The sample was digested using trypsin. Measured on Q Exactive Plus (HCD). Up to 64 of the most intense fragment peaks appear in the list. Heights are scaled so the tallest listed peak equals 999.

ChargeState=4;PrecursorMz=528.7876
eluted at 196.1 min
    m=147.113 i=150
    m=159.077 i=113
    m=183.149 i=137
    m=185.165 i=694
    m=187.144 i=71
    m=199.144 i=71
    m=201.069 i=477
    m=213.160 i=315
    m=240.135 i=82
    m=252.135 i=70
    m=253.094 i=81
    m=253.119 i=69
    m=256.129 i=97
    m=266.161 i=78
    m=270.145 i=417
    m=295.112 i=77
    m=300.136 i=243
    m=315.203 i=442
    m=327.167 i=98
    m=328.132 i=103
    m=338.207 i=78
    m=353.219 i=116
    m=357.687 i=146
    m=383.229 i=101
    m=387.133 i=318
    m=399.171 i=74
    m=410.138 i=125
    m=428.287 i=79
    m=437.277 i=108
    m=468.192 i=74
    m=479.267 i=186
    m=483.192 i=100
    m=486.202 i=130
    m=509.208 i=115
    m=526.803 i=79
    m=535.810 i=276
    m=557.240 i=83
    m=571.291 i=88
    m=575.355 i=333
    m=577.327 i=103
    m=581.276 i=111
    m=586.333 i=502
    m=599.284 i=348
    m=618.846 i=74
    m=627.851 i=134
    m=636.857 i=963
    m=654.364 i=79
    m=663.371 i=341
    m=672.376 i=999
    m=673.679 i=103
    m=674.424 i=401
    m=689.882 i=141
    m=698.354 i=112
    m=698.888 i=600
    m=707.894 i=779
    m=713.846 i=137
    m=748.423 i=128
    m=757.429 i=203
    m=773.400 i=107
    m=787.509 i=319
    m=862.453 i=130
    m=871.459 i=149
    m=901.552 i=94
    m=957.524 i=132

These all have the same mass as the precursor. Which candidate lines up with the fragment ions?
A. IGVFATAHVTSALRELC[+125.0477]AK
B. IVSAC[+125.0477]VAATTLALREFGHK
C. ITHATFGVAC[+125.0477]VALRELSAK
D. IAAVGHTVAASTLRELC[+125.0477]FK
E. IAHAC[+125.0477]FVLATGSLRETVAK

IVSAC[+125.0477]VAATTLALREFGHK, option B.

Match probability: 99%
Fragment ions: 147.113 -> y1+, 159.077 -> internal-SA, 185.165 -> a2+, 213.160 -> b2+, 266.161 -> y2-H2O+, 300.136 -> internal-C[+125.0477]V-CO, 328.132 -> internal-C[+125.0477]V, 353.219 -> b4-H2O+, 387.133 -> internal-SAC[+125.0477], 399.171 -> internal-AC[+125.0477]V, 479.267 -> y8++, 486.202 -> internal-VSAC[+125.0477], 526.803 -> y9-H2O++, 535.810 -> y9++, 571.291 -> a5+, 577.327 -> y10-H2O++, 581.276 -> b5-H2O+, 586.333 -> y10++, 599.284 -> b5+, 627.851 -> y11-H2O++, 636.857 -> y11++, 663.371 -> y12-H2O++, 672.376 -> y12++, 698.354 -> b6+, 698.888 -> y13-H2O++, 707.894 -> y13++, 748.423 -> b14++, 757.429 -> y14++, 773.400 -> y6+, 862.453 -> y15-H2O++, 871.459 -> y15++, 957.524 -> y8+